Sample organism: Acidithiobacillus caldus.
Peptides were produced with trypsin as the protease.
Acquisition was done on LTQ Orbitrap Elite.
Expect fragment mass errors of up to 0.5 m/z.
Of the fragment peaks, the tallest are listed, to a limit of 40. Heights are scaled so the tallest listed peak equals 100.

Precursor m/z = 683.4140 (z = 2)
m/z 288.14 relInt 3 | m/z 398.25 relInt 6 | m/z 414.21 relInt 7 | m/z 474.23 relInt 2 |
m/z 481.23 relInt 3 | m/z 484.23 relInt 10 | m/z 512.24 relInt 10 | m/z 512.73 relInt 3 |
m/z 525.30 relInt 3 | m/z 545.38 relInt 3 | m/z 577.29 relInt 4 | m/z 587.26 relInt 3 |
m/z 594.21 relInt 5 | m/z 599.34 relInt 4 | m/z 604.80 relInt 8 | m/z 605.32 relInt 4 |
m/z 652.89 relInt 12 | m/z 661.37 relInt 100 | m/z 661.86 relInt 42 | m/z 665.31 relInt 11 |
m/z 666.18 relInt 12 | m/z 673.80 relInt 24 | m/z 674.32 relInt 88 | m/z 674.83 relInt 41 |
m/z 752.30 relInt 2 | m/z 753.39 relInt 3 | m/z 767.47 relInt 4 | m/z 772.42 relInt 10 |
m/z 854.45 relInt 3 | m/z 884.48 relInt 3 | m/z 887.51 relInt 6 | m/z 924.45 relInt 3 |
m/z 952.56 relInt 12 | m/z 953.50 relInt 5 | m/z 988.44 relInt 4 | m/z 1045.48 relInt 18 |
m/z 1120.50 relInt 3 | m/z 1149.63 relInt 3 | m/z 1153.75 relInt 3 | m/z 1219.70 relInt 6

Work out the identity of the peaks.
414.21 = y4, 599.34 = y6 +GQ, 854.45 = y8 +VR, 1153.75 = y11 +ADL, 577.29 = y11 2+, 512.24 = b5, 767.47 = b7 +VR, 952.56 = b9 +GQ, 1219.70 = b12 +PVA, 484.23 = a5 or y9 2+, 674.32 = parent-H2O 2+, 953.50 = b9 iso1

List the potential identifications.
{"LVADLVRGQPVAK": 0.99}